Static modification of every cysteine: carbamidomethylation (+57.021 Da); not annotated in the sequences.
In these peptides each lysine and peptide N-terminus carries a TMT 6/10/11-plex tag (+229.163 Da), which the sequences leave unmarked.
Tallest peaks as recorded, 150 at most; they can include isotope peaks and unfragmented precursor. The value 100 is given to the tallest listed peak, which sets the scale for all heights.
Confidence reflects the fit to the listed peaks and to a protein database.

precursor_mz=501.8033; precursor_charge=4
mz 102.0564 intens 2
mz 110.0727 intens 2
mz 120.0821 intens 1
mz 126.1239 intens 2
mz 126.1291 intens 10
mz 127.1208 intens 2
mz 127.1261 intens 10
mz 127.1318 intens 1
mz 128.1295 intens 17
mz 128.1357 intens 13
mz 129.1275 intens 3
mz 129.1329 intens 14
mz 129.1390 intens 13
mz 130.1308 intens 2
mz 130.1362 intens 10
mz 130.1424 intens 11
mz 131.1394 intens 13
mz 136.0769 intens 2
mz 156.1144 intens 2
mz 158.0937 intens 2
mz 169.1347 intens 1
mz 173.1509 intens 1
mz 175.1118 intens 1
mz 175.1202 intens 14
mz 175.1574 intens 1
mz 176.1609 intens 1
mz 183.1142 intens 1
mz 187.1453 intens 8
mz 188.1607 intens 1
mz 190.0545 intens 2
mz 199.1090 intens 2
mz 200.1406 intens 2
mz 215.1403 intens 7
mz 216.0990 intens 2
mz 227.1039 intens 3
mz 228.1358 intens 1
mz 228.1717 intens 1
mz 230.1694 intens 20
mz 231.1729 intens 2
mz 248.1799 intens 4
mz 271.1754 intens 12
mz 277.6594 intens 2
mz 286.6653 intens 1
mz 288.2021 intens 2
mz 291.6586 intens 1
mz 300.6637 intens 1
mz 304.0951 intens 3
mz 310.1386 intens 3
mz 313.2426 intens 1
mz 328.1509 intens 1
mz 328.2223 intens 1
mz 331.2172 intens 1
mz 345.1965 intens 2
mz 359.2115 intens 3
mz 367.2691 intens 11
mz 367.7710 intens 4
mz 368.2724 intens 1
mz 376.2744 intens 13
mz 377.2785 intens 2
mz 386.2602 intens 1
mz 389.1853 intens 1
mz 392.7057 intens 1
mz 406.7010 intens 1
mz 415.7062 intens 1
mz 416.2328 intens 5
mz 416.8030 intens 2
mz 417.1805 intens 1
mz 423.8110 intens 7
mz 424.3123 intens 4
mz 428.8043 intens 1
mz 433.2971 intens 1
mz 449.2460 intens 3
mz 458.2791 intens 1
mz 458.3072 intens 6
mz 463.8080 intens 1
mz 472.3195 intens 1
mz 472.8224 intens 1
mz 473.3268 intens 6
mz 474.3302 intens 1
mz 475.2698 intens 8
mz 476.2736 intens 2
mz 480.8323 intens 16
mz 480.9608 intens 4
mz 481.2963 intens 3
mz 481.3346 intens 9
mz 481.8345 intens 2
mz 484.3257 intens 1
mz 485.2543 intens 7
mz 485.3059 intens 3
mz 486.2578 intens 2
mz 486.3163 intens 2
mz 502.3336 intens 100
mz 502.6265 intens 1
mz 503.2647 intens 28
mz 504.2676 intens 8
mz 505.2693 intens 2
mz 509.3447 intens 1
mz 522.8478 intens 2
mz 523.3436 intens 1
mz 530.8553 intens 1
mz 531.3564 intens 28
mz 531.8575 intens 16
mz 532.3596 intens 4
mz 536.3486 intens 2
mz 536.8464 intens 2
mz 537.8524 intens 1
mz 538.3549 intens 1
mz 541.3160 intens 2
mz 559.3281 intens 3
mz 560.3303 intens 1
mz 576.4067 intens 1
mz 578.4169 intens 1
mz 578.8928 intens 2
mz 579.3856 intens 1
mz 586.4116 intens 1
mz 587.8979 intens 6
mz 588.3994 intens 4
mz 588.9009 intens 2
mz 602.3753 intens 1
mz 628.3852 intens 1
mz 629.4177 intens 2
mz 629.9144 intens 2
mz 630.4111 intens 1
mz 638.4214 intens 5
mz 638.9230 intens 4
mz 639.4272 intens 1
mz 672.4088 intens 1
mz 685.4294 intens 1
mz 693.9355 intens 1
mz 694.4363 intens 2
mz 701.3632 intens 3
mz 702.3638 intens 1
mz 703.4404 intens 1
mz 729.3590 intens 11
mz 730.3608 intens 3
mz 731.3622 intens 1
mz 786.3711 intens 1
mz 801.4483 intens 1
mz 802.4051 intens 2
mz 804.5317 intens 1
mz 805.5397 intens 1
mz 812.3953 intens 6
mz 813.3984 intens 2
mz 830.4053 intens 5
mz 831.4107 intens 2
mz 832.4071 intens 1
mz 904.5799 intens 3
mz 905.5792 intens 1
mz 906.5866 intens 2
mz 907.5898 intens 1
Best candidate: EGSPETLTNLKK
Estimated confidence: very strong, 99%
Modifications: only the fixed ones
Precursor mass error: -1.5 ppm
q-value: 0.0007
Protein match: Very-long-chain (3R)-3-hydroxyacyl-CoA dehydratase 3 (Hacd3, Q8K2C9)
Protein positions: 136-147
Organism: Mus musculus
Explained peaks: 531.3564 y5^2+, 230.1694 cleaved tag, 128.1295 tag reporter, 480.8323 y4^2+, 531.8575 y5^2+ 13C, 129.1329 tag reporter, 129.1390 tag reporter, 128.1357 tag reporter, 131.1394 tag reporter, 376.2744 y1, 367.2691 y2^2+, 729.3590 b5, 130.1424 tag reporter, 126.1291 tag reporter, 130.1362 tag reporter, 127.1261 tag reporter, 481.3346 y4^2+ 13C, 187.1453 int(TL-CO), 475.2698 a3, 423.8110 y3^2+, 485.2543 b3-H2O, 215.1403 int(TL), 812.3953 b6-H2O, 587.8979 y6^2+, 638.4214 y7^2+, 830.4053 b6, 416.2328 b2, 367.7710 y2^2+ 13C, 588.3994 y6^2+ 13C, 638.9230 y7^2+ 13C, 532.3596 y5^2+ 13C2, 424.3123 y3^2+ 13C, 730.3608 b5 13C, 227.1039 int(PE), 359.2115 b1, 701.3632 a5, 310.1386 int(PET-H2O), 129.1275 tag reporter, 831.4107 b6 13C, 813.3984 b6-H2O 13C, 377.2785 y1 13C, 200.1406 int(NL-CO), 199.1090 int(PE-CO), 126.1239 tag reporter, 127.1208 tag reporter, 481.8345 y4^2+ 13C2, 216.0990 int(TN), 486.2578 b3-H2O 13C, 130.1308 tag reporter, 522.8478 y5-NH3^2+, 629.9144 y7-NH3^2+, 231.1729 cleaved tag 13C, 476.2736 a3 13C, 629.4177 y7-H2O^2+, 588.9009 y6^2+ 13C2, 578.8928 y6-H2O^2+, 472.3195 y4-NH3^2+, 702.3638 a5 13C, 639.4272 y7^2+ 13C2, 579.3856 y6-NH3^2+, 368.2724 y2^2+ 13C2, 331.2172 a1, 731.3622 b5 13C2, 472.8224 y4-NH3^2+ 13C, 228.1358 int(NL), 127.1318 tag reporter, 693.9355 y8-H2O^2+, 328.1509 int(PET), 832.4071 b6 13C2, 630.4111 y7-NH3^2+ 13C

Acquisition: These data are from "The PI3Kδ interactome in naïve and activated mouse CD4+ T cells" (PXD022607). Source organism: Mus musculus. Sample conditions: material: CD4+ T cell blasts; extract: streptavidin affinity purification; mixed: p110δ-AviTag vs control pull-down, unstimulated vs TCR-stimulated. The sample was digested using trypsin. These are HCD spectra acquired on Q Exactive Plus.